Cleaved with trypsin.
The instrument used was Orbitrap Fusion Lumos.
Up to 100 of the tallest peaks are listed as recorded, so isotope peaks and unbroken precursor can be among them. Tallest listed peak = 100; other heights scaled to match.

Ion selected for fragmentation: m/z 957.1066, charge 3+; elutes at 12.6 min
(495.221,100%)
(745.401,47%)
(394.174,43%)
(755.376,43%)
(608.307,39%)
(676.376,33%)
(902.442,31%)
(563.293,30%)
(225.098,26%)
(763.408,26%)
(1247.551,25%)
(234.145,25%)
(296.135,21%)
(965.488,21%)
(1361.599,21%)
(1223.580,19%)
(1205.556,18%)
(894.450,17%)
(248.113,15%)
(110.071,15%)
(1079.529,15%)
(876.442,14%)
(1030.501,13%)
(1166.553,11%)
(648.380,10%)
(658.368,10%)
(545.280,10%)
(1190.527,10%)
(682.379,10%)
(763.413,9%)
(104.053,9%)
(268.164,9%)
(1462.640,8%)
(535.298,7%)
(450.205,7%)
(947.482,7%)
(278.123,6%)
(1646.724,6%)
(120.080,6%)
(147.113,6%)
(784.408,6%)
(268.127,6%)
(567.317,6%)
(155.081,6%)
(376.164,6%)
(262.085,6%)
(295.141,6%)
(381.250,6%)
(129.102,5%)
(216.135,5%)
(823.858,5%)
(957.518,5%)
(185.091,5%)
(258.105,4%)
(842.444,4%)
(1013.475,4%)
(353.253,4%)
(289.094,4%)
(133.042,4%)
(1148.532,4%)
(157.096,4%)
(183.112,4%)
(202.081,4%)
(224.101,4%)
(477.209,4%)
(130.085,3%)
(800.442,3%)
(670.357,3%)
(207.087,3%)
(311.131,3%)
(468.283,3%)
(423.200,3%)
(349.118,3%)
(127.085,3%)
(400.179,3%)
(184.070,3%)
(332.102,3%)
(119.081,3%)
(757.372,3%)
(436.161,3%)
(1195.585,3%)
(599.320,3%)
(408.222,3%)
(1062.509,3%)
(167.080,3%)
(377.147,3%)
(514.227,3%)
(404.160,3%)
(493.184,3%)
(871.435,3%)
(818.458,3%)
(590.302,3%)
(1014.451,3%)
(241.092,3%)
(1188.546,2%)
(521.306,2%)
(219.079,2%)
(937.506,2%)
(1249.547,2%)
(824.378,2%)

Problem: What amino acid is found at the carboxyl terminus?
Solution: K, lysine.

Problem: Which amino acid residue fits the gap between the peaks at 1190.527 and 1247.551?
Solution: A residue mass of 57.021, that of glycine (G), matches the observed gap of 57.024.

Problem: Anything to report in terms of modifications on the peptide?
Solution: Yes, it is modified: carbamidomethylation on C19 and carbamidomethylation on C25.

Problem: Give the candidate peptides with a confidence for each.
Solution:
1. HSAPGLLSMANSGPSTNGC[Carbamidomethyl]QFFITC[Carbamidomethyl]SK (99%)

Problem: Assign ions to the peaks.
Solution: 147.113 is y1 +K | 234.145 is y2 +S | 394.174 is y3 +C[Carbamidomethyl] | 495.221 is y4 +T | 248.113 is y4^2 | 608.307 is y5 +I | 755.376 is y6 +F | 902.442 is y7 +F | 1030.501 is y8 +Q | 1190.527 is y9 +C[Carbamidomethyl] | 1247.551 is y10 +G | 1361.599 is y11 +N | 1462.640 is y12 +T | 1646.724 is y14 +PS | 225.098 is b2 +HS | 296.135 is b3 +A | 450.205 is b5 +PG | 563.293 is b6 +L | 676.376 is b7 +L | 763.408 is b8 +S | 894.450 is b9 +M | 965.488 is b10 +A | 1079.529 is b11 +N | 1166.553 is b12 +S | 1223.580 is b13 +G | 129.102 is y1-H2O | 130.085 is y1-NH3 | 216.135 is y2-H2O | 376.164 is y3-H2O | 377.147 is y3-NH3 | 477.209 is y4-H2O | 1013.475 is y8-NH3 | 207.087 is b2-H2O | 278.123 is b3-H2O | 545.280 is b6-H2O | 658.368 is b7-H2O | 745.401 is b8-H2O | 876.442 is b9-H2O | 947.482 is b10-H2O | 1062.509 is b11-NH3 | 535.298 is a6 | 648.380 is a7 | 1195.585 is a13 | 127.085 is int(PG-CO) | 155.081 is int(PG) | 157.096 is int(PS-CO) | 167.080 is int(PS-H2O) | 184.070 is int(NS-H2O) | 185.091 is int(PS) | 202.081 is int(NS) | 219.079 is int(SM) | 262.085 is int(TC[Carbamidomethyl]) | 268.164 is int(PGL) | 289.094 is int(C[Carbamidomethyl]Q) | 295.141 is int(FF) | 332.102 is int(NGC[Carbamidomethyl]) | 349.118 is int(TC[Carbamidomethyl]S) | 381.250 is int(PGLL) | 400.179 is int(PSTN) | 404.160 is int(SMAN) | 423.200 is int(QFF) | 436.161 is int(C[Carbamidomethyl]QF) | 468.283 is int(PGLLS) | 493.184 is int(GC[Carbamidomethyl]QF) | 599.320 is int(PGLLSM) | 104.053 is imm(M) | 110.071 is imm(H) | 120.080 is imm(F) | 133.042 is imm(C(cam))

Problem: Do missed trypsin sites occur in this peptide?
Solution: No.